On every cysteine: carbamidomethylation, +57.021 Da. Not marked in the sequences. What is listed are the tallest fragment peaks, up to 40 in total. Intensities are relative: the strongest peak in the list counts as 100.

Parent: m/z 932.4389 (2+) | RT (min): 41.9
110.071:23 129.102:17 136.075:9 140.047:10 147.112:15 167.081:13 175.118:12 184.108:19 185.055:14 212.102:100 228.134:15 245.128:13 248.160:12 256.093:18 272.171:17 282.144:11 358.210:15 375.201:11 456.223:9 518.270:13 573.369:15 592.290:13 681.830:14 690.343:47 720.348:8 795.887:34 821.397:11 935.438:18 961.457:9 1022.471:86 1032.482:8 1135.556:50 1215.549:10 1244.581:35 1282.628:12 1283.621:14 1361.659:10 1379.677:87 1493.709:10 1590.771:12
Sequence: DSAPNPFLSNTQSEQTK
Match confidence: high
Modified residues: none
Formula: C78H122N22O31
Mass error: -0.7 ppm
Bonds covered: 12 of 16
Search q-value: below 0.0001
Source protein: Epsin-2-like (LOC116299297, A0A6P8ICZ3)
Order not fixed by the main ion series: D1-A3, S13-Q15
Interpreted peaks:
| m/z | ion |
|---|---|
| 129.102 | y1-H2O |
| 147.112 | y1 |
| 184.108 | int. PN-CO |
| 185.055 | b2-H2O |
| 212.102 | int. PN |
| 245.128 | int. PF |
| 248.160 | y2 |
| 256.093 | b3-H2O |
| 358.210 | y3-H2O |
| 456.223 | int. PNPF |
| 592.290 | y5 |
| 681.830 | y12-NH3++ |
| 690.343 | y12++ |
| 720.348 | y6 |
| 795.887 | y14++ |
| 821.397 | y7 |
| 935.438 | y8 |
| 1022.471 | y9 |
| 1135.556 | y10 |
| 1282.628 | y11 |
| 1283.621 | y11 iso1 |
| 1361.659 | y12-H2O |
| 1379.677 | y12 |
| 1493.709 | y13 |
| 1590.771 | y14 |

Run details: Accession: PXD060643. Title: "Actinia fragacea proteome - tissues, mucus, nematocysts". The sample material stems from Actinia fragacea. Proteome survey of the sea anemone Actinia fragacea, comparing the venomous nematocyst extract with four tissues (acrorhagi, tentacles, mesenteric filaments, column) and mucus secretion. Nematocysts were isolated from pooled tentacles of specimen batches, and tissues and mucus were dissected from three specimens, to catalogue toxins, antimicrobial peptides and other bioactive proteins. Recorded for this sample: material: nematocysts; extract: SDT buffer protein extract, trypsin digest. Digest: trypsin. Spectra were acquired on Q Exactive HF.